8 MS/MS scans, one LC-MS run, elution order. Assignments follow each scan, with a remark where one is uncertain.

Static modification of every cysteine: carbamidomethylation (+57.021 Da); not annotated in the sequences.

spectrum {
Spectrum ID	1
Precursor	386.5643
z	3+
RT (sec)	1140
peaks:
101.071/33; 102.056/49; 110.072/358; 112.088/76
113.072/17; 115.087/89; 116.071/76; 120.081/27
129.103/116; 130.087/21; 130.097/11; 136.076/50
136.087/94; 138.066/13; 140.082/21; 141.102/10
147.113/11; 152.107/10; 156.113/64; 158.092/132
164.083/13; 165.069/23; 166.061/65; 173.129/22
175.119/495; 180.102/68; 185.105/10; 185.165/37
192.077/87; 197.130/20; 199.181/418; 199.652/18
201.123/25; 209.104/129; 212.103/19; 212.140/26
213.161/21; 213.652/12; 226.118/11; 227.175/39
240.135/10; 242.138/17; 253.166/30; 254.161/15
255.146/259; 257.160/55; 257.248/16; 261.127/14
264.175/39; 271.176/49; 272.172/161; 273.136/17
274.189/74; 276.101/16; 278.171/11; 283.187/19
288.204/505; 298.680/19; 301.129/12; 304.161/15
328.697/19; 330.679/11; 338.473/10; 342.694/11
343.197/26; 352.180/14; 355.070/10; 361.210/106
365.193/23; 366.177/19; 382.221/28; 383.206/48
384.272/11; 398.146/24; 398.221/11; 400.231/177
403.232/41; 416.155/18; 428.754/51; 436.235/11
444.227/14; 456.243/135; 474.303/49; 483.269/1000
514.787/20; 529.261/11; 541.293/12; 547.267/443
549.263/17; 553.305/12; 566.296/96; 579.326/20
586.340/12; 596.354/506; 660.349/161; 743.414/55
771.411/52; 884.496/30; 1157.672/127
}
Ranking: {"LRREESLVR": 0.90}
Molecular formula: C48H88N18O15; Residues the ladder does not order: L1-R3
Labelled peaks:
102.056  immonium E
112.088  immonium R-NH3
158.092  y1-NH3
175.119  y1
213.652  b3^2
253.166  b2-NH3
257.160  y2-NH3
274.189  y2
278.171  b4^2
342.694  b5^2
436.235  y7-NH3^2
474.303  y4
743.414  a6
771.411  b6
884.496  b7
1157.672  precursor

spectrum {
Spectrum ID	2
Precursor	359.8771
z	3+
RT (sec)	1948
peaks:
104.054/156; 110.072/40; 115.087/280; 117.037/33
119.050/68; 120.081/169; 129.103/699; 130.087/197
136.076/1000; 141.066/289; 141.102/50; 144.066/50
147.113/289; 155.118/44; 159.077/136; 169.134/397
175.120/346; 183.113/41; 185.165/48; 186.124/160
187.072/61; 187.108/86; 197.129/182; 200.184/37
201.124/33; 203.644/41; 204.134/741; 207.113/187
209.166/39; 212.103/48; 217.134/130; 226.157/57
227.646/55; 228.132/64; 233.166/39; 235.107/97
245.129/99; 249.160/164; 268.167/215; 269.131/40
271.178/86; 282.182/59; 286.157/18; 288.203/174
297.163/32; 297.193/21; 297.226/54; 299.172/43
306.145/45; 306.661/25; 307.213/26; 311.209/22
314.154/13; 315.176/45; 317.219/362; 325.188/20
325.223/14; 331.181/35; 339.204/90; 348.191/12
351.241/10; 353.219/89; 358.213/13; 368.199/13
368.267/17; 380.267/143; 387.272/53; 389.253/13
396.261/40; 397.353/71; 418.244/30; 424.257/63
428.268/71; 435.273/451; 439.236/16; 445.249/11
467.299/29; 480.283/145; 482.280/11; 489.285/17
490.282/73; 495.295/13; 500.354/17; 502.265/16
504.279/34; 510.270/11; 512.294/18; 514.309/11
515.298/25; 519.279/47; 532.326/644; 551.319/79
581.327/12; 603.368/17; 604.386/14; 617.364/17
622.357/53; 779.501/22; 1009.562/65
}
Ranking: {"MKPVAAYLGK": 0.99}
Molecular formula: C50H84N12O12S; Residues the ladder does not order: M1-V4
Labelled peaks:
104.054  immonium M
129.103  y1-H2O
130.087  y1-NH3
136.076  immonium Y
147.113  y1
186.124  y2-H2O
187.108  y2-NH3
204.134  y2
268.167  PVA internal
306.145  AAY internal
317.219  y3
325.223  KPV internal
339.204  PVAA internal
348.191  AYL internal
396.261  KPVA internal
439.236  b4-NH3
480.283  y4
502.265  PVAAY internal
510.270  b5-NH3
551.319  y5
622.357  y6

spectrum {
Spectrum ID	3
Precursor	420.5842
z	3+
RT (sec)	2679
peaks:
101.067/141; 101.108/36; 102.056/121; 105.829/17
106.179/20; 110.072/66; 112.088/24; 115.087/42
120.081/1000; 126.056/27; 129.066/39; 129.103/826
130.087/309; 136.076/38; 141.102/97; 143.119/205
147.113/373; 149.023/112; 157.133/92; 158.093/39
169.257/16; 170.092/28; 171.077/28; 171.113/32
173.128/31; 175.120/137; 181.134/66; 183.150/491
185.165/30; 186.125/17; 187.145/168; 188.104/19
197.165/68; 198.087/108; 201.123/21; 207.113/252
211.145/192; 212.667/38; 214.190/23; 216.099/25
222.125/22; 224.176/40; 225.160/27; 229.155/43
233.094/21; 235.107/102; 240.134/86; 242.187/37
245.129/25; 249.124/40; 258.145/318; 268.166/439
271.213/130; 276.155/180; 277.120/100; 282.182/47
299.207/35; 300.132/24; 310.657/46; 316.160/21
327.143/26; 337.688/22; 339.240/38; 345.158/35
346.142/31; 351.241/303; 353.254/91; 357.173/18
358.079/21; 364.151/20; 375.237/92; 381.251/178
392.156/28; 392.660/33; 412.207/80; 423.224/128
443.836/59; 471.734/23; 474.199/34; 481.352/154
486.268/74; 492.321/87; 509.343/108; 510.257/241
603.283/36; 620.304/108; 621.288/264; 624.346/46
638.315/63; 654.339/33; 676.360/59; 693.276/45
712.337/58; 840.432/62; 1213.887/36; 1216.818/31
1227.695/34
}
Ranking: {"KLPIGIQSFEK": 0.99}
Molecular formula: C59H98N14O16; Residues the ladder does not order: K1-L2, I4-G5
Labelled peaks:
101.108  a1
102.056  immonium E
120.081  immonium F
129.103  y1-H2O
130.087  y1-NH3
147.113  y1
214.190  a2
224.176  b2-H2O
225.160  b2-NH3
242.187  b2
258.145  y2-H2O
268.166  PIG internal
276.155  y2
310.657  y5-H2O^2
339.240  b3
346.142  SFE-H2O internal
364.151  SFE internal
381.251  LPIG internal
423.224  y3
481.352  a5
492.321  b5-NH3
509.343  b5
510.257  y4
620.304  y5-H2O
621.288  y5-NH3
638.315  y5

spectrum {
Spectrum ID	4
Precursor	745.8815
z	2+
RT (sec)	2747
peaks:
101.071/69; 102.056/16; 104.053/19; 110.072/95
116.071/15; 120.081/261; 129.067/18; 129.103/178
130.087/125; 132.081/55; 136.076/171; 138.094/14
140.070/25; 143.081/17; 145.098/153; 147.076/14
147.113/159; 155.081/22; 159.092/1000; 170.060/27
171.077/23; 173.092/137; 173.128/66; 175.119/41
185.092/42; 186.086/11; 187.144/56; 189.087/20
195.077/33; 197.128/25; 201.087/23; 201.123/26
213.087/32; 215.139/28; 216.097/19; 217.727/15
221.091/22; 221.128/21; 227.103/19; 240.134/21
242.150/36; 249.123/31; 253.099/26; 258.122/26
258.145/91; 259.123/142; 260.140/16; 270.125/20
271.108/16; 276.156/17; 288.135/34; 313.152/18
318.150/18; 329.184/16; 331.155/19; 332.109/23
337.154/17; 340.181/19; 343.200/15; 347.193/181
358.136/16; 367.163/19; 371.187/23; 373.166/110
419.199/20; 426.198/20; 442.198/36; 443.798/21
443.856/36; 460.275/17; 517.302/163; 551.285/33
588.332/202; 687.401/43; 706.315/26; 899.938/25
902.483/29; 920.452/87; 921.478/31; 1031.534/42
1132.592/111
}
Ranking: {"TAWTENTVAGIAEK": 0.99}
Molecular formula: C65H103N17O23; Residues the ladder does not order: T1-A2, N6-T7
Labelled peaks:
101.071  AG-CO internal
102.056  immonium E
129.067  AG internal
129.103  y1-H2O
130.087  y1-NH3
145.098  a2
147.113  y1
155.081  b2-H2O
159.092  immonium W
173.092  b2
173.128  TV-CO internal
201.087  AE internal
201.123  TV internal
216.097  NT internal
242.150  AGI internal
258.122  AW internal
258.145  y2-H2O
260.140  WT-CO internal
270.125  WT-H2O internal
276.156  y2
288.135  WT internal
329.184  y3-H2O
347.193  y3
460.275  y4
517.302  y5
588.332  y6
687.401  y7
902.483  y9
1031.534  y10
1132.592  y11

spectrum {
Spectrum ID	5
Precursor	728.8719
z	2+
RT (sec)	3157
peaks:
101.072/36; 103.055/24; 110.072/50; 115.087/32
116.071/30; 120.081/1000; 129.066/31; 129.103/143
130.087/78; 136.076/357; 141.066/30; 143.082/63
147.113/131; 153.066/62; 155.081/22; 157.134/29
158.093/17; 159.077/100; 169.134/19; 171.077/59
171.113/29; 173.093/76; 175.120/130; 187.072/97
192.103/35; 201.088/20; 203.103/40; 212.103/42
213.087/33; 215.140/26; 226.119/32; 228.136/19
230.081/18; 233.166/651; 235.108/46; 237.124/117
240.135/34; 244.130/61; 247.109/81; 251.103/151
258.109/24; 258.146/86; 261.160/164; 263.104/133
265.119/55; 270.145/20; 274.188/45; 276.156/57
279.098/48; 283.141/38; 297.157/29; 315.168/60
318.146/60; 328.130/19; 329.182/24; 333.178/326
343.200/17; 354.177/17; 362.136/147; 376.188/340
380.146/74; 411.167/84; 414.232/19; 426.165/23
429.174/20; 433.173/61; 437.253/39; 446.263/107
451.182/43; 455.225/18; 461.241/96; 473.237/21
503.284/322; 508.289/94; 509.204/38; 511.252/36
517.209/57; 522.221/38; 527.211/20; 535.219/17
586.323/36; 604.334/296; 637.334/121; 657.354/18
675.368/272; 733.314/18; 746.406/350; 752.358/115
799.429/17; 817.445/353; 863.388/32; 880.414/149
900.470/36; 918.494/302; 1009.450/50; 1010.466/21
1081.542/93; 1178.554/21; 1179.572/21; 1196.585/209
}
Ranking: {"IFDYTAAATGLGEK": 0.99}
Molecular formula: C66H101N15O22; Residues the ladder does not order: I1-F2
Labelled peaks:
115.087  AA-CO internal
120.081  immonium F
129.103  y1-H2O
130.087  y1-NH3
136.076  immonium Y
141.066  TG-H2O internal
143.082  AA internal
147.113  y1
155.081  TA-H2O internal
159.077  TG internal
171.113  GL internal
173.093  TA internal
187.072  GE internal
226.119  TAA-H2O internal
228.136  GLG internal
233.166  a2
235.108  FD-CO internal
237.124  YT-CO internal
244.130  TAA internal
247.109  YT-H2O internal
251.103  DY-CO internal
258.146  y2-H2O
261.160  b2
263.104  FD internal
265.119  YT internal
276.156  y2
279.098  DY internal
315.168  y3-H2O
329.182  y7-H2O^2
333.178  y3
343.200  ATGL internal
362.136  DYT-H2O internal
376.188  b3
380.146  DYT internal
426.165  FDY internal
446.263  y4
451.182  DYTA internal
503.284  y5
527.211  FDYT internal
586.323  y6-H2O
604.334  y6
657.354  y7-H2O
675.368  y7
746.406  y8
799.429  y9-H2O
817.445  y9
918.494  y10
1196.585  y12

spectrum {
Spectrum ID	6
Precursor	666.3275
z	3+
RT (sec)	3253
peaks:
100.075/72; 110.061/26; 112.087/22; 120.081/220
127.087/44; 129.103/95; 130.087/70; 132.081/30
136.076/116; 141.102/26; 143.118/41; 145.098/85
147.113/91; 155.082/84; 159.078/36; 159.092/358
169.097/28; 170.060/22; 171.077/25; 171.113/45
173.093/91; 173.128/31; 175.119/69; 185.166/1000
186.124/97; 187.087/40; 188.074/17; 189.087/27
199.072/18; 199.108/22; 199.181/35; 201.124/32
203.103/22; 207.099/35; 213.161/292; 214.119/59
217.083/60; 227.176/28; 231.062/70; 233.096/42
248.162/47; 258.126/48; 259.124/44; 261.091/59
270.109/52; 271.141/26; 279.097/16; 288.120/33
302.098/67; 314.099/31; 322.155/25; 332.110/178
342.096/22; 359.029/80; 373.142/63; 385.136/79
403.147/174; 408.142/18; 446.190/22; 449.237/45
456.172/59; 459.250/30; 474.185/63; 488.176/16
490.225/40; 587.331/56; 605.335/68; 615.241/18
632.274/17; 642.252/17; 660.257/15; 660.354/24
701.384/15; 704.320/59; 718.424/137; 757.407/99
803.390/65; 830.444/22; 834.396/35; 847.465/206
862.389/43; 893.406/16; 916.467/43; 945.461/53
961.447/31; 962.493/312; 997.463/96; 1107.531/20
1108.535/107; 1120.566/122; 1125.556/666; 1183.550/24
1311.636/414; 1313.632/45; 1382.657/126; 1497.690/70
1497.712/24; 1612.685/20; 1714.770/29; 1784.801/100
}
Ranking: {"LVATDDAWYDELRNSTK": 0.99}
Molecular formula: C87H133N23O31; Residues the ladder does not order: L1-V2, A3-D5, D6-A7, N14-S15
Labelled peaks:
112.087  immonium R-NH3
129.103  y1-H2O
130.087  y1-NH3
136.076  immonium Y
143.118  VA-CO internal
145.098  AT-CO internal
147.113  y1
155.082  AT-H2O internal
159.092  y3-H2O^2
171.077  ST-H2O internal
171.113  VA internal
173.093  AT internal
185.166  a2
189.087  ST internal
199.072  TD-H2O internal
213.161  b2
217.083  TD internal
231.062  DD internal
248.162  y2
258.126  AW internal
270.109  ATD-H2O internal
279.097  YD internal
288.120  ATD internal
302.098  DDA internal
314.099  TDD-H2O internal
332.110  TDD internal
403.147  ATDD internal
408.142  YDE internal
449.237  y4
488.176  DDAW internal
587.331  y5-H2O
605.335  y5
718.424  y6
830.444  y7-NH3
847.465  y7
945.461  y8-NH3
962.493  y8
1108.535  y9-NH3
1125.556  y9
1311.636  y10
1497.690  y12
1784.801  y15

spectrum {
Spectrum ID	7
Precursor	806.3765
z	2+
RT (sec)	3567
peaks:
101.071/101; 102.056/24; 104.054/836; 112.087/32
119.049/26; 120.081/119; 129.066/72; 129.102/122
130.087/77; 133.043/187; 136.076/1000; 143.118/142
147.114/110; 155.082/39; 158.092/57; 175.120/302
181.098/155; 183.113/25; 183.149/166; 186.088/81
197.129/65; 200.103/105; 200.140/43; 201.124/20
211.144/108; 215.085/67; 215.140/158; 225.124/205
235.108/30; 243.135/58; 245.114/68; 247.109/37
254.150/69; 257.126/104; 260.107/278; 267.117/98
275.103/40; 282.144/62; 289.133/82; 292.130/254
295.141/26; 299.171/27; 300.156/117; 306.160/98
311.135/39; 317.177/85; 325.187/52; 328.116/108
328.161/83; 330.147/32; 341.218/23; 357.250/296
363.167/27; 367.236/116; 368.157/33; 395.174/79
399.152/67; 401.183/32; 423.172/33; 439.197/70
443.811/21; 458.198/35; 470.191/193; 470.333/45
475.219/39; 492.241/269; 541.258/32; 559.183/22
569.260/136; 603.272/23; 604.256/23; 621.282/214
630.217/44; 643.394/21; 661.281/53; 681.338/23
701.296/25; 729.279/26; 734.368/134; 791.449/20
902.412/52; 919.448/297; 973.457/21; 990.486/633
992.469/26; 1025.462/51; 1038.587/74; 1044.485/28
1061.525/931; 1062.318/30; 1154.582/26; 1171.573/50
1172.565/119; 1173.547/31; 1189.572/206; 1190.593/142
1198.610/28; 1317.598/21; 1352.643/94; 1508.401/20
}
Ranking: {"AGMYQAANAIEWMR": 0.99}
Molecular formula: C70H106N20O20S2; Residues the ladder does not order: A1-G2, N8-A9
Labelled peaks:
101.071  a2
102.056  immonium E
104.054  immonium M
112.087  immonium R-NH3
129.066  b2
136.076  immonium Y
158.092  y1-NH3
175.120  y1
186.088  AN internal
200.103  QA internal
215.140  IE-CO internal
225.124  IE-H2O internal
243.135  IE internal
257.126  AAN internal
260.107  b3
289.133  y2-NH3
292.130  YQ internal
299.171  NAI internal
306.160  y2
328.161  AANA internal
363.167  YQA internal
395.174  a4
423.172  b4
475.219  y3-NH3
492.241  y3
603.272  y4-H2O
604.256  b6-H2O
621.282  y4
734.368  y5
919.448  y7
973.457  b10-H2O
990.486  y8
1061.525  y9
1171.573  y10-H2O
1172.565  y10-NH3
1189.572  y10
1352.643  y11

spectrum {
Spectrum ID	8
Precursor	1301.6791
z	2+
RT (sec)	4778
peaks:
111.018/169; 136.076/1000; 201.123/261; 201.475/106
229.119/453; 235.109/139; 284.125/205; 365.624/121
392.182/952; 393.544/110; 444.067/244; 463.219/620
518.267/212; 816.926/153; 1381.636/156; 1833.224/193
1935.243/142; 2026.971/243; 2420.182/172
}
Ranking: {"DLYAIPADINLSGATIELVDQQSR": 0.60}
Labelled peaks:
136.076  immonium Y
201.123  a2
229.119  b2
235.109  YA internal
284.125  PAD internal
392.182  b3
463.219  b4
518.267  y4

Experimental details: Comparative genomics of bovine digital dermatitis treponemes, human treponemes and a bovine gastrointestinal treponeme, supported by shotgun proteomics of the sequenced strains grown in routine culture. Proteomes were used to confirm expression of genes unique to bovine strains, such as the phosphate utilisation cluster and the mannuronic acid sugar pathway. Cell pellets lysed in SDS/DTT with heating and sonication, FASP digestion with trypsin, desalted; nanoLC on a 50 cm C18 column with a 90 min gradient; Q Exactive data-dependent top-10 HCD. Conditions of this sample: material: cell pellet. Proteolytic enzyme: trypsin. Data acquired on Q Exactive.